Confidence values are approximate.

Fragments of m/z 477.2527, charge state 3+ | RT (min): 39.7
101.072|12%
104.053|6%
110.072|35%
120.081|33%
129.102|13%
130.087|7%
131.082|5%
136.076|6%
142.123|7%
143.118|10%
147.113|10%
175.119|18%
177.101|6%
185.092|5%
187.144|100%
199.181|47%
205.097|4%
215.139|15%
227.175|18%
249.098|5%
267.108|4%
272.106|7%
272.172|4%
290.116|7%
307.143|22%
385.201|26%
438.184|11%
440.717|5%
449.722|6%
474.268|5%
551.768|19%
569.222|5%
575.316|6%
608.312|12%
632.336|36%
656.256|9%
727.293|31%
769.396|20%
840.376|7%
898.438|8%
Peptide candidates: {"TIIGFEHGTAVER": 0.99}
Formula: C63H100N18O20
Error: +0.1 ppm
Bond coverage: 8 of 12
Organism: Homo sapiens
Order taken from the database: T1-I2, G4-F5, A10-E12
Annotated peaks: 175.119 y(1); 474.268 y(4); 575.316 y(5); 632.336 y(6); 769.396 y(7); 385.201 y(7) 2+; 898.438 y(8); 449.722 y(8) 2+; 551.768 y(10) 2+; 608.312 y(11) 2+; 215.139 b(2); 440.717 y(8)-H2O 2+; 187.144 a(2); 177.101 int(GF-CO); 199.181 int(II-CO); 205.097 int(GF); 227.175 int(II); 249.098 int(EH-H2O); 267.108 int(EH); 110.072 immonium H; 120.081 immonium F

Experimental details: Sample species: Homo sapiens. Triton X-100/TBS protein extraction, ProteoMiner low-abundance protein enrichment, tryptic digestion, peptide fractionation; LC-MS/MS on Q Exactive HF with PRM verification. Experimental condition: material: liver tissue; method: LC-MS/MS, Q Exactive HF. Fragmentation type: HCD.